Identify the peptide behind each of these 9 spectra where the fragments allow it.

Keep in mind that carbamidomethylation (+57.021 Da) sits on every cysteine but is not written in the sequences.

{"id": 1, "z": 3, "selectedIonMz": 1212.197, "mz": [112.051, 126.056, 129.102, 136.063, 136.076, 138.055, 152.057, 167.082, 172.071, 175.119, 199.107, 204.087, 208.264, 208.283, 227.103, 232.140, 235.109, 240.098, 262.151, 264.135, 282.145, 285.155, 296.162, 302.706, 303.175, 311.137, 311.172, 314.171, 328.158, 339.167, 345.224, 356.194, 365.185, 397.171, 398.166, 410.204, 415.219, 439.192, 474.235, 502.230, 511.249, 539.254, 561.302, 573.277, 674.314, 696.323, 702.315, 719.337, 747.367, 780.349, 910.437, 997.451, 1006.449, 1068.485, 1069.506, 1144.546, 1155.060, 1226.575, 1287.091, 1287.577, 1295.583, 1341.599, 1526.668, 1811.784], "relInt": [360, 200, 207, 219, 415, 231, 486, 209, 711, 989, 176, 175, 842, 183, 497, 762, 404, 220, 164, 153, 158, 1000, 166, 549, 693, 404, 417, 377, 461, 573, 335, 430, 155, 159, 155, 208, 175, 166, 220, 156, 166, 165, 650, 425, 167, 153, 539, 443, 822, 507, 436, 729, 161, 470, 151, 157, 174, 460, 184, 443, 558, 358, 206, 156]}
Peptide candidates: none found

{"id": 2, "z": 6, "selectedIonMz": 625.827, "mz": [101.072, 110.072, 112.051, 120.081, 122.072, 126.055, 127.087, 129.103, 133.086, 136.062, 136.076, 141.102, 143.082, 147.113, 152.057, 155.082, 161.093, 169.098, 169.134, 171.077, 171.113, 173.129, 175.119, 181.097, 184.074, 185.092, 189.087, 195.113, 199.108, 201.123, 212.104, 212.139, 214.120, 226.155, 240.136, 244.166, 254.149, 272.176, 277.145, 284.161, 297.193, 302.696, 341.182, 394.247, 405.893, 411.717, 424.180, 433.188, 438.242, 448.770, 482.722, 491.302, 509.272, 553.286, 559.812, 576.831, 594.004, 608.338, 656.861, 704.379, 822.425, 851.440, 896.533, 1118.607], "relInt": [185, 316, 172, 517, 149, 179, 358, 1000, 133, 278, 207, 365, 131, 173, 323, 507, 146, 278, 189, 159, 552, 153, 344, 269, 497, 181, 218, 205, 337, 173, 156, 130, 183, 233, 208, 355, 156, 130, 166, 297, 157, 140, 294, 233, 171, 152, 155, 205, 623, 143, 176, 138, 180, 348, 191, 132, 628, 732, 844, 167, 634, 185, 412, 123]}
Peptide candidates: no confident match

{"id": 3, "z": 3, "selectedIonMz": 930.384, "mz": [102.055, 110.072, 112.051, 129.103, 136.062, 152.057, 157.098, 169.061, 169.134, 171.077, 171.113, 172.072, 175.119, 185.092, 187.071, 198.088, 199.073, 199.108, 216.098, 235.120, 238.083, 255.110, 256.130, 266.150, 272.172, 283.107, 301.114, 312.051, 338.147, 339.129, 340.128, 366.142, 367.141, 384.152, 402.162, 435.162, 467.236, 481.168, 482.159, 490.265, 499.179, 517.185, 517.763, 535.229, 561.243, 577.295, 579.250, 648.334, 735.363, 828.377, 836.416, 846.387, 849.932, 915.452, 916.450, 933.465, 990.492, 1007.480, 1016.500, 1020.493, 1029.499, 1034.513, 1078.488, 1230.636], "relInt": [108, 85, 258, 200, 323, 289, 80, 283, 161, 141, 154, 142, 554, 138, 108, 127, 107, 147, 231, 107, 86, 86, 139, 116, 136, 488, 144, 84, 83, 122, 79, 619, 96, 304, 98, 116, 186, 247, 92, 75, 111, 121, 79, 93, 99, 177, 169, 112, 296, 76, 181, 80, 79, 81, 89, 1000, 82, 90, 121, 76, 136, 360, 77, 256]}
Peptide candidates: unknown

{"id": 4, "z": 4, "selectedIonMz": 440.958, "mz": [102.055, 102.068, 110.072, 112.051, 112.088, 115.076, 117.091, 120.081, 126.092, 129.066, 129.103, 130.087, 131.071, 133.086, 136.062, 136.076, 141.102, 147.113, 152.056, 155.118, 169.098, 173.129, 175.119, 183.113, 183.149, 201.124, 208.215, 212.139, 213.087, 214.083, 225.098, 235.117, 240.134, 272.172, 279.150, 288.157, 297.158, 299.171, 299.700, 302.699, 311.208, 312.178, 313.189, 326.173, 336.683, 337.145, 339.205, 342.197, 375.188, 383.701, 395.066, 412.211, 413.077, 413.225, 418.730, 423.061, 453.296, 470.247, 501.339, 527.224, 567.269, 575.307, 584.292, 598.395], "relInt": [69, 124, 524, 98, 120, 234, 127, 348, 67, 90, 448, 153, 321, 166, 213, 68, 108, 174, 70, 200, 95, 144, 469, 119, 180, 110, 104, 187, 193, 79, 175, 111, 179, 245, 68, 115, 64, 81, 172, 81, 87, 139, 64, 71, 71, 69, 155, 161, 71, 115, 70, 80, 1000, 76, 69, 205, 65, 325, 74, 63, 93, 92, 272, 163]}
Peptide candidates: no reliable match

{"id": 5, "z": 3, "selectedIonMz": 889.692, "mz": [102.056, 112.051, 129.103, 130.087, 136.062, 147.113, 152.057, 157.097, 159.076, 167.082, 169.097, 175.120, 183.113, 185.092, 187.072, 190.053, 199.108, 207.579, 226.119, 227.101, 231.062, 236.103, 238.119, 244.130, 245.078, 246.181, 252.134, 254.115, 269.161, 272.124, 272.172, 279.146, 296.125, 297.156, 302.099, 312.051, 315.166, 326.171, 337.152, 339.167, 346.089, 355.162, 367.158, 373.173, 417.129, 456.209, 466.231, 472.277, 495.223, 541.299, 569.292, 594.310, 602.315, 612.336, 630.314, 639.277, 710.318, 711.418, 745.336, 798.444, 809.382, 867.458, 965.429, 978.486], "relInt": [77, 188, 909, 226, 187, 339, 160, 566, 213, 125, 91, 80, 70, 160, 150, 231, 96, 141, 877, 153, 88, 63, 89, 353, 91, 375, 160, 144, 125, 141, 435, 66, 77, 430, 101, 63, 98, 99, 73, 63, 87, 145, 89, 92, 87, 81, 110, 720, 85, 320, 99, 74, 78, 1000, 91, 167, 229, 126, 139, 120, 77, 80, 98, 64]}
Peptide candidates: unassigned

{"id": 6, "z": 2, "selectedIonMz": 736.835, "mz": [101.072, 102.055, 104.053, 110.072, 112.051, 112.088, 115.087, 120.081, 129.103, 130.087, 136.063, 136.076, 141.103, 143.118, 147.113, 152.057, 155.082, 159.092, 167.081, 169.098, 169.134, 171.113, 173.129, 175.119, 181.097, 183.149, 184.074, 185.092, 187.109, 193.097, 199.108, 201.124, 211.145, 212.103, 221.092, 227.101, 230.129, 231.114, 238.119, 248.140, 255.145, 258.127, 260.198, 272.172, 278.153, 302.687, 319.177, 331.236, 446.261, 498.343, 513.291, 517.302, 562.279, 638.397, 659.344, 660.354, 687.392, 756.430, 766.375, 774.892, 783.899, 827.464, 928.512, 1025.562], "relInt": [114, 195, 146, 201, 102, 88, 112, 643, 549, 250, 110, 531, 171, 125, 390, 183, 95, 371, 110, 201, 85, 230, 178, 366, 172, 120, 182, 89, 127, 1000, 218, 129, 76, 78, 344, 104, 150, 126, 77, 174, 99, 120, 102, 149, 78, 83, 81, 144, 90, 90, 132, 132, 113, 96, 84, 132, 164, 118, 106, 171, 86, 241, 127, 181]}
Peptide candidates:
* GYEPTAS[Phospho]GLADALK, probability 0.85
* GYEPT[Phospho]ASGLADALK, probability 0.15
Calculated mass: 1471.6596 Da; Matched intensity: 41%; Bonds covered: 7 of 13
Assignments (first sequence): y1 (147.113) | y2 (260.198) | y3 (331.236) | y4 (446.261) | y5 (517.302) | y11(2+) (562.279) | b2 (221.092) | y1-H2O (129.103) | y1-NH3 (130.087) | y8-H3PO4 (756.430) | y9-H3PO4 (827.464) | y10-H3PO4 (928.512) | y11-H3PO4 (1025.562) | y11-H3PO4(2+) (513.291) | y13-H3PO4(2+) (659.344) | a2 (193.097) | imm(E) (102.055) | imm(Y) (136.076)

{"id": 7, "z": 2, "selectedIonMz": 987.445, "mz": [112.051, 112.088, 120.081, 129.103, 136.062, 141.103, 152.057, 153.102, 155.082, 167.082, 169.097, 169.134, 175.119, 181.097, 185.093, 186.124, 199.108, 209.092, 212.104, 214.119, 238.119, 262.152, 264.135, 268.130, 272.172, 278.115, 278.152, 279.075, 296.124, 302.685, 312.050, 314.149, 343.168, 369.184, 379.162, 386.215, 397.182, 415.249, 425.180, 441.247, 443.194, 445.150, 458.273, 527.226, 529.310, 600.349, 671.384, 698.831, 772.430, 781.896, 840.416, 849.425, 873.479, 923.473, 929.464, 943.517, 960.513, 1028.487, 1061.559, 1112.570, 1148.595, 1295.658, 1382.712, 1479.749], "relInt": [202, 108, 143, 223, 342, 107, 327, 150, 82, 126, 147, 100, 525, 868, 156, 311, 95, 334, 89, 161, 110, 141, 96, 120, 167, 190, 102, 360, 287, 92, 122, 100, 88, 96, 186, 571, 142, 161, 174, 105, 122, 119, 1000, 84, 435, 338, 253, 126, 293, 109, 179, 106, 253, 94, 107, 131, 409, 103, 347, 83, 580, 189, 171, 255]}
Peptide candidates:
* DTPT[Phospho]PSFSTSTTAAAPVSR, probability 0.85
* DT[Phospho]PTPSFSTSTTAAAPVSR, probability 0.15
Calculated mass: 1972.8779 Da; Matched intensity: 56%; Bonds covered: 13 of 18
Assignments (first sequence): y1 (175.119) | y2 (262.152) | y4 (458.273) | y5 (529.310) | y6 (600.349) | y7 (671.384) | y8 (772.430) | y9 (873.479) | y10 (960.513) | y11 (1061.559) | y12 (1148.595) | y13 (1295.658) | y15 (1479.749) | y4-NH3 (441.247) | y16-H3PO4(2+) (781.896) | b3-H2O (296.124) | internal AP-CO (141.103) | internal PS-H2O (167.082) | internal AP (169.097) | internal TP-H2O (181.097) | internal PS (185.093) | internal TP (199.108) | internal AAA (214.119) | internal PT[Phospho] (279.075) | imm(R-NH3) (112.088) | imm(F) (120.081)

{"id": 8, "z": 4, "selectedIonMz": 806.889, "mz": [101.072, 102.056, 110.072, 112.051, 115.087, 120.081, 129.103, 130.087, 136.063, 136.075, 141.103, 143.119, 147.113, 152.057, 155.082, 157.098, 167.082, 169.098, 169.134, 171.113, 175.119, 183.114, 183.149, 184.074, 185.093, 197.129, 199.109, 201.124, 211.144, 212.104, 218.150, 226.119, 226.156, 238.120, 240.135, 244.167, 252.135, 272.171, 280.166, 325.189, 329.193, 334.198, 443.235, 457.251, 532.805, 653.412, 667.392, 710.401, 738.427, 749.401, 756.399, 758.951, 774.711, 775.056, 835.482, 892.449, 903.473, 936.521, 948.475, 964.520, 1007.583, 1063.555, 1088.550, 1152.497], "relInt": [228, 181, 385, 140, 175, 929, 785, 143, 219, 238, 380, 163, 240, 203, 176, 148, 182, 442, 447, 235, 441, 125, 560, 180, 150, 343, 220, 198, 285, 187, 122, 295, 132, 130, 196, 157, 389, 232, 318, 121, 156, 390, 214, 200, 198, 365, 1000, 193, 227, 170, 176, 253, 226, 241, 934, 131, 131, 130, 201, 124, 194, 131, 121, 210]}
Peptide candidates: none found

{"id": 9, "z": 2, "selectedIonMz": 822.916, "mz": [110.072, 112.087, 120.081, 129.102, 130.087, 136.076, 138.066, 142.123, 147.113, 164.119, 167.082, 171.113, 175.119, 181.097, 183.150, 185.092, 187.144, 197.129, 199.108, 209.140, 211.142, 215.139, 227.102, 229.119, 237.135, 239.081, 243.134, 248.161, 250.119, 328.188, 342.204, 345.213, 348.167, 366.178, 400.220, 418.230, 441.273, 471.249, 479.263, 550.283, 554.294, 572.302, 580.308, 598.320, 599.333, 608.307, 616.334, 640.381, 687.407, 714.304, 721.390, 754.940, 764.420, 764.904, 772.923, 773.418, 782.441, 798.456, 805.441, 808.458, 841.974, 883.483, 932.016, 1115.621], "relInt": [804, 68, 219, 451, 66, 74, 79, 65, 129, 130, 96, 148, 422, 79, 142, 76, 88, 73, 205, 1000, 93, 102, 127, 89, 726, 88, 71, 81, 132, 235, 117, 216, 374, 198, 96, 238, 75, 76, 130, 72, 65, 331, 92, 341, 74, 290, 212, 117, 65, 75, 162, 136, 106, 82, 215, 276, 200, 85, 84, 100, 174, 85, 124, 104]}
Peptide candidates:
* HVEIEIPIPTS[Phospho]TTK, probability 0.65
* HVEIEIPIPTST[Phospho]TK, probability 0.20
* HVEIEIPIPT[Phospho]STTK, probability 0.10
Assignments (first sequence): y1 (147.113) | y2 (248.161) | y6 (714.304) | b2 (237.135) | b3 (366.178) | b4 (479.263) | b5 (608.307) | b6 (721.390) | y1-H2O (129.102) | y1-NH3 (130.087) | y4-H3PO4 (418.230) | y6-H3PO4 (616.334) | b3-H2O (348.167) | a2 (209.140) | a5 (580.308) | internal VEI (342.204) | internal VEIE (471.249) | imm(H) (110.072)

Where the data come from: organism=Neurospora crassa. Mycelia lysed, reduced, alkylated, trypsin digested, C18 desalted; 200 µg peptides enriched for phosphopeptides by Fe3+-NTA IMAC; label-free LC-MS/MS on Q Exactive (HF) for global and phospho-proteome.